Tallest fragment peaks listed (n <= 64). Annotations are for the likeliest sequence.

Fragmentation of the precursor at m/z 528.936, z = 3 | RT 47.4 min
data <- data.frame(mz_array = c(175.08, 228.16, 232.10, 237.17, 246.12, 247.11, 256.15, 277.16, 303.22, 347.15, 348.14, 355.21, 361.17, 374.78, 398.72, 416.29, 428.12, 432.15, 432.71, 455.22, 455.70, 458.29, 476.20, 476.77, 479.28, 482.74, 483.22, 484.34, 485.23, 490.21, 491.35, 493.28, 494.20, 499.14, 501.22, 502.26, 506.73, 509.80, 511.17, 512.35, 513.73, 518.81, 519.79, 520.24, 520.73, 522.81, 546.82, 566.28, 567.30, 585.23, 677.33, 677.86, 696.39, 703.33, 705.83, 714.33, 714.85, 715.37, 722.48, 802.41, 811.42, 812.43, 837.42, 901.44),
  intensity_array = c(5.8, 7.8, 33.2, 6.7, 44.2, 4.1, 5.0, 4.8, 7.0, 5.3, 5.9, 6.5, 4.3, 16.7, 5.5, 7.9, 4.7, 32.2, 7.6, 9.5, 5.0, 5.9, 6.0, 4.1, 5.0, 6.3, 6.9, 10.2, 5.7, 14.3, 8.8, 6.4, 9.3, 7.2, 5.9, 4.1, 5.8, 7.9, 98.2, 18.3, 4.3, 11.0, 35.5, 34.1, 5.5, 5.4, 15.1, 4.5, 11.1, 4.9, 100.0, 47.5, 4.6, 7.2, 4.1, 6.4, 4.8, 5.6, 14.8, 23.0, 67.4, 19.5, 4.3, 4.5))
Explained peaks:
175.08	y(1)
232.10	y(2)
347.15	y(3)
722.48	y(6)
837.42	y(7)
476.77	y(8)^2+
374.78	b(4)^2+
432.15	b(5)^2+
513.73	b(6)^2+
677.33	b(9)^2+
705.83	b(10)^2+
Match: [TMTpro]-RDGDDYVIDGR - confident
Mods: a TMTpro tag on the N-terminus
Matched intensity: 25%
Measured neutral mass: 1583.786 Da
Stretches of unproven order: R1-G3, V7-I8

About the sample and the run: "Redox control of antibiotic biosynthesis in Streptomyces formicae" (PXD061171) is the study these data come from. The biological material was derived from Streptomyces formicae. Experimental condition: material: whole-cell biomass; medium: SFM agar; time: 5 days growth. Protein digestion was performed with trypsin. Instrument: Orbitrap Eclipse, CID. Fragment masses are of low resolution, good to about 0.5 m/z.